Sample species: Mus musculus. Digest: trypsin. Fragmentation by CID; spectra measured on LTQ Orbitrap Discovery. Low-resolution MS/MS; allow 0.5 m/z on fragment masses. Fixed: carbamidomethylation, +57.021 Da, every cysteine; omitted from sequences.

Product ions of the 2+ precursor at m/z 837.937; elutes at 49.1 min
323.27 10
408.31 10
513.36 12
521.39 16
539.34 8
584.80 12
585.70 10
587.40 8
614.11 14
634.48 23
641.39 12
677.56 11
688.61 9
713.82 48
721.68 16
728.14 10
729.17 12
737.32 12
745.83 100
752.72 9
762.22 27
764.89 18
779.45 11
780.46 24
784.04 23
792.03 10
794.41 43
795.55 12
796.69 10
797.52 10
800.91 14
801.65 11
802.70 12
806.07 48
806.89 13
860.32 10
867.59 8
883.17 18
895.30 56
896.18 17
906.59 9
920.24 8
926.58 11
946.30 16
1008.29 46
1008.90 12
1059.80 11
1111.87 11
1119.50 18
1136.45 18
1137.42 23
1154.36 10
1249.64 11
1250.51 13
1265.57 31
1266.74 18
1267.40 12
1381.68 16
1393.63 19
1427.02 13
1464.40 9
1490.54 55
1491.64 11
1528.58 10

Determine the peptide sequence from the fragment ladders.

Taking the precursor at m/z 837.937 with its charge of 2+, we get a neutral mass of 1673.859 Da.

From a start of water plus a proton (19.018), the y ions read from the C-terminal end:
y(n) 408.31: +389.29 = an unresolved gap
y(n) 634.48: +226.17 = maybe E + P, or L/I + L/I; order not shown
y(n) 895.30: +260.82 = maybe C(+57.02) + T, or F + N, or M(+15.99) + N; order not shown
y(n) 1008.29: +112.99 = L/I
y(n) 1265.57: +257.28 = maybe A + W, or C(+57.02) + P, or E + K/Q, or R + T; order not shown
y(n) 1393.63: +128.06 = K/Q
y(n) 1490.54: +96.91 = P
Spacing between the final y ion and MH+: 184.33 = maybe A + L/I, or P + S; order not shown

b-ion ladder, read starting at the N-terminus, from a single proton (1.007):
b(n) 539.34: +538.33 = an unresolved gap
b(n) 780.46: +241.12 = maybe K/Q + L/I; order not shown
b(n) 1154.36: +373.90 = an unresolved gap
b(n) 1267.40: +113.04 = L/I
b(n) 1381.68: +114.28 = N
b(n) 1528.58: +146.90 = F
What remains between the final b ion and the whole peptide (MH+, less water)? 128.28 = K/Q

Between the cleavages of b 539.34 and y 1265.57, by the precursor mass: 129.04 = E
Between the cleavages of b 539.34 and y 1008.29, by the precursor mass: 128.24 = K/Q
Between the cleavages of b 1154.36 and y 634.48, by the precursor mass: 112.97 = L/I

These singly charged ions give only part of the sequence: <184.33>P(K/Q)E(K/Q)L<260.82>LLNF(K/Q). L is written for L/I.

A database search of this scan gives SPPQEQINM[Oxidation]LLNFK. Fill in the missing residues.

Gap 184.33 -> SP (184.085)
Gap 260.82 -> NM[Oxidation] (261.078)
Total: 1673.845 Da calculated, 1673.859 Da from the precursor.

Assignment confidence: 99%
Fragment assignments:
745.83: y12^2+
895.30: y7
1490.54: y12
1008.29: y8
794.41: y13^2+
1265.57: y10
762.22: b7-H2O
780.46: b7
1137.42: b10-NH3
634.48: y5
1393.63: y11
1119.50: y9-NH3
1266.74: y10 isotope
1136.45: y9 or b10-H2O
896.18: y7 isotope
1381.68: b12
1250.51: b11-NH3
1267.40: b11
1249.64: b11-H2O
1491.64: y12 isotope
408.31: y3
1528.58: b13
1154.36: b10
539.34: b5